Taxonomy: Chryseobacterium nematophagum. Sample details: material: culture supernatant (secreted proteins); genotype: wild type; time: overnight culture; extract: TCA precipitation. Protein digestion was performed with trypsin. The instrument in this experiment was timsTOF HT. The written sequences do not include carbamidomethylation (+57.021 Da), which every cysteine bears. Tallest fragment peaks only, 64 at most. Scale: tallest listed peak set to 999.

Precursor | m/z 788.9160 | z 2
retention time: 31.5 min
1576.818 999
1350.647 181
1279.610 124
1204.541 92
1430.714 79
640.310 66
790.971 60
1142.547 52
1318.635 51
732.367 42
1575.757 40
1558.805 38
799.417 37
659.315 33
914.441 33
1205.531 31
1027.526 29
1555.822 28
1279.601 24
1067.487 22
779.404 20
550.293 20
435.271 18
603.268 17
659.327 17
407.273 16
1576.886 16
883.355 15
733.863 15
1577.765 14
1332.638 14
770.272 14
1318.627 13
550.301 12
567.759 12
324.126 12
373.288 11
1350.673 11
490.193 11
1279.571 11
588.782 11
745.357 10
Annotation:
  373.288 y3
  435.271 b4
  550.301 b5
  640.310 y10²⁺
  659.315 b11²⁺
  732.367 y12²⁺
  799.417 y6
  914.441 y7
  1027.526 y8
  1067.487 b9
  1142.547 y9
  1204.541 b10
  1279.610 y10
  1332.638 y11-H2O
  1350.647 y11
  1430.714 b12
  1576.818 p
Candidate: IIAHDIDCEHLLK (confidence 99%)
Modifications: only the fixed ones
Monoisotopic mass: 1575.8079 Da
Intensity explained: 78%
Bond coverage: 11 of 12
Protein match: Universal stress protein (D1631_06510, A0A3M7L8Y3)
Position in protein: 76-88
Order taken from the database: C8-E9